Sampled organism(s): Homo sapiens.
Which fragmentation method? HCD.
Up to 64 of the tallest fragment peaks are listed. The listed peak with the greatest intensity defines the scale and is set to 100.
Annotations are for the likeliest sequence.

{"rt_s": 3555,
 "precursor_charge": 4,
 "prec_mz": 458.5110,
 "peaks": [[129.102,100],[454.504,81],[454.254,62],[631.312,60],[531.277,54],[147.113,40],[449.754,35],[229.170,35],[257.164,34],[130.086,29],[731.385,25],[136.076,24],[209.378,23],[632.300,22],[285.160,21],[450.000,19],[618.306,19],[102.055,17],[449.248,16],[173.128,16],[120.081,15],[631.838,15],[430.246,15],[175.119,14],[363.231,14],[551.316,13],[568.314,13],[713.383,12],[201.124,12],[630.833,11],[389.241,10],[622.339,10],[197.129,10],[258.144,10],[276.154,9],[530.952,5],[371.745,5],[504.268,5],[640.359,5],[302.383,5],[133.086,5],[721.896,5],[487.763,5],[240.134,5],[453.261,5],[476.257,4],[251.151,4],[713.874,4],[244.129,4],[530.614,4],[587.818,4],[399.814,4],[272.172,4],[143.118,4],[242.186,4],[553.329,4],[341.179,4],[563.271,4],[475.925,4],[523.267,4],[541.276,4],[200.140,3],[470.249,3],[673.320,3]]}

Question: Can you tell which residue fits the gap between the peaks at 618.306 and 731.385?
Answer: A difference of 113.079 is observed; it matches leucine or isoleucine (L/I), residue mass 113.084.

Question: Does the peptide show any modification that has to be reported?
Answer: No modification to report.

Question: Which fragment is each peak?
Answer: {"immonium E": 102.06, "y1-H2O": 129.10, "y1-NH3": 130.09, "y1": 147.11, "b2": 242.19, "y2-H2O": 258.14, "y2": 276.15, "y3": 389.24, "y7++": 430.25, "p-NH3++++": 454.25, "p-NH3++++ iso1": 454.50, "y8++": 487.76, "y4": 504.27, "y14+++": 530.61, "y14+++ iso1": 530.95, "y9++": 531.28, "b5-NH3": 553.33, "y15+++": 568.31, "y10++": 587.82, "y5": 618.31, "y11-H2O++": 622.34, "b6-NH3": 640.36, "y6-H2O": 713.38, "b13++": 721.90, "y6": 731.39}

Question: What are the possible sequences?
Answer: KLKAESLSDKLNDLEK
Confidence: almost certain

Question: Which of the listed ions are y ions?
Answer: y1, y2, y3, y4, y5, y6, y7, y8, y9, y10, y14 and y15.

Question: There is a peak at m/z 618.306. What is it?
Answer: The m/z 618.306 peak is y5, meaning the last 5 residues (NDLEK), charge 1+.

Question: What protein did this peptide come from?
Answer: Citron Rho-interacting kinase (CIT, O14578), residues 1111 to 1126.